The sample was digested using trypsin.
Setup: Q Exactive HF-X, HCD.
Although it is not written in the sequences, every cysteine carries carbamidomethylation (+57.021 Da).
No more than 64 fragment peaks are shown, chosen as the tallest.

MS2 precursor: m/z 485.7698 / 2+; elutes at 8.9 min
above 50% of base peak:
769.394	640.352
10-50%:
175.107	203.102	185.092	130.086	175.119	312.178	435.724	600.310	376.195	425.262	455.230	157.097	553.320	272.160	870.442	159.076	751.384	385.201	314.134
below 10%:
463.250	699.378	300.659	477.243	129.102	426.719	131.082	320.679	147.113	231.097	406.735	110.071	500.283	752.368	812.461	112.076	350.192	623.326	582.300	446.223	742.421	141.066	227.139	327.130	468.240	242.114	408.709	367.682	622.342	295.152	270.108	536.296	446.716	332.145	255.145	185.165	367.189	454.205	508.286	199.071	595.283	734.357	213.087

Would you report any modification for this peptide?
No, there is none to report.

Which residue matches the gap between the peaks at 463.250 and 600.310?
gap=137.060; residue=histidine (H); residue mass=137.059

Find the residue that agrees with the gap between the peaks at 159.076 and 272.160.
It works out to 113.084, which fits leucine or isoleucine (L/I) (residue mass 113.084).

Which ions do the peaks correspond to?
147.11: y1
463.25: y5
600.31: y6
300.66: y6++
699.38: y7
350.19: y7++
812.46: y8
406.74: y8++
159.08: b2
272.16: b3
508.29: b5
129.10: y1-H2O
130.09: y1-NH3
446.22: y5-NH3
582.30: y6-H2O
141.07: b2-H2O
131.08: a2
110.07: imm H

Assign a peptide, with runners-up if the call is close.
{"SALVHGTSAK": "99%"}
Another precursor seems to contribute: TTESQLHR (2+), giving y1 175.12, b2 203.10, y2 312.18, b3 332.15, y3 425.26, y4 553.32, y5 640.35, y6 769.39, y7 870.44